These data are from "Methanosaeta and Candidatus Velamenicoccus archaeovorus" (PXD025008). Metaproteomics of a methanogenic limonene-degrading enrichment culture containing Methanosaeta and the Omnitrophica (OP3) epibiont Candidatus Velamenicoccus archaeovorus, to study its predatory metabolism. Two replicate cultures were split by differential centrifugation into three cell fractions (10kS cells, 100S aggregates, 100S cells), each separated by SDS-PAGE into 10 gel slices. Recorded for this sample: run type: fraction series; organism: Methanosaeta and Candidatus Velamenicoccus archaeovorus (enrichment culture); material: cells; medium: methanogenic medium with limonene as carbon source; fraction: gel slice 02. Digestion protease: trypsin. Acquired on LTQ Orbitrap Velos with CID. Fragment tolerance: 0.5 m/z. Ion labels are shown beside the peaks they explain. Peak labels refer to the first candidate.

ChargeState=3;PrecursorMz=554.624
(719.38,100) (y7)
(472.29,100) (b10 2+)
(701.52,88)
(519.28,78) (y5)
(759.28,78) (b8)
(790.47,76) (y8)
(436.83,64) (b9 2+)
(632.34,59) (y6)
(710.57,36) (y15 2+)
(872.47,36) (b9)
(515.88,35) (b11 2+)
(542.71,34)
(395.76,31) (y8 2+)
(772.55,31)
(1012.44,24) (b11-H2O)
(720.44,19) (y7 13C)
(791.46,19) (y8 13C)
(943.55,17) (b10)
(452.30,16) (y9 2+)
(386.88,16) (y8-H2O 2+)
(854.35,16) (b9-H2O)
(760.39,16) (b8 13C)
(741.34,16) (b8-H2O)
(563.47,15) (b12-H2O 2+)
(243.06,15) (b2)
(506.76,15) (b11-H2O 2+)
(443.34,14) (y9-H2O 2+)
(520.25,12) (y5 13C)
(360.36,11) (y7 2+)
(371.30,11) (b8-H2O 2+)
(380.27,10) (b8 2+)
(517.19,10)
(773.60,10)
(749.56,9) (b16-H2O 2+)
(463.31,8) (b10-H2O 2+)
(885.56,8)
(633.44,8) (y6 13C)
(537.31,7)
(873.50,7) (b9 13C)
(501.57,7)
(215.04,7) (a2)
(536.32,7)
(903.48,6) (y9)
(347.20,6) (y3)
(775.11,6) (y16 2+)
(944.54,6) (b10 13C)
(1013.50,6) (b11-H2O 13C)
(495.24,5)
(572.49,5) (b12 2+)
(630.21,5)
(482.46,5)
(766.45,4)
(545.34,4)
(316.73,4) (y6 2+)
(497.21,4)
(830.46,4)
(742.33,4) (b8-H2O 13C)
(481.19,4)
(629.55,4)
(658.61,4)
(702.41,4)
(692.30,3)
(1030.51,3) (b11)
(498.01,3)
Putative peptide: LEGSVDSAIASLN[+0.9840]GSIK
Match probability: 95%
Alternatives: none close
Modified residues: deamidation on N13
Chemical formula: C70H120N18O28
Theoretical neutral mass: 1660.8519 Da
Bonds covered: 8 of 16
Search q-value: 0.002
Order taken from the database: G3-A8, N13-G14, S15-K17